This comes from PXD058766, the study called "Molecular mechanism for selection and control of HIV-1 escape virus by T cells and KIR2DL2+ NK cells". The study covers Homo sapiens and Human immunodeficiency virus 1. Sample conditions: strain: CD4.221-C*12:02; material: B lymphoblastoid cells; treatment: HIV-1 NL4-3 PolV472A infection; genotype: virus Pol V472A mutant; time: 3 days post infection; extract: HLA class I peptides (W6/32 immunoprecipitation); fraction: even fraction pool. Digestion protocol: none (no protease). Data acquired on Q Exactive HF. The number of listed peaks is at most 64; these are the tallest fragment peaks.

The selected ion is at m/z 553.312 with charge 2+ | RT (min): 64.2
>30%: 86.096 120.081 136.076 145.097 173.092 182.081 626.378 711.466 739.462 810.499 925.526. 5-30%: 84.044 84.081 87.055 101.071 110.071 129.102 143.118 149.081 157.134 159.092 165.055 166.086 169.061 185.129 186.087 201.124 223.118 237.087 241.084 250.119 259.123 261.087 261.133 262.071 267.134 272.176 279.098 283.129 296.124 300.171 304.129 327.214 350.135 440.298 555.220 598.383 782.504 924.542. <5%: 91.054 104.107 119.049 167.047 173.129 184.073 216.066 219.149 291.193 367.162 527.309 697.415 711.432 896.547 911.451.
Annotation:
  182.08 y1 +Y
  296.12 y2 +N
  367.16 y3 +A
  327.21 b3 +VAR
  440.30 b4 +L
  626.38 b5 +W
  739.46 b6 +I
  810.50 b7 +A
  924.54 b8 +N
  279.10 y2-NH3
  350.14 y3-NH3
  143.12 a2
  598.38 a5
  711.47 a6
  782.50 a7
  896.55 a8
  157.13 IA-CO internal
  185.13 IA internal
  186.09 AN internal
  272.18 LW-CO internal
  300.17 LW internal
  527.31 ARLW internal
  86.10 imm. L/I
  87.06 imm. N
  136.08 imm. Y
  159.09 imm. W
Putative IDs:
- VARLWIANY, probability 99%
Modified residues: none; Elemental formula: C53H80N14O12; Calculated mass: 1104.6080 Da; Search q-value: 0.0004; Protein: U4/U6 small nuclear ribonucleoprotein Prp4 (PRPF4, O43172); Position in protein: 176-184; Protein's organism: Homo sapiens; Order taken from the database: V1-R3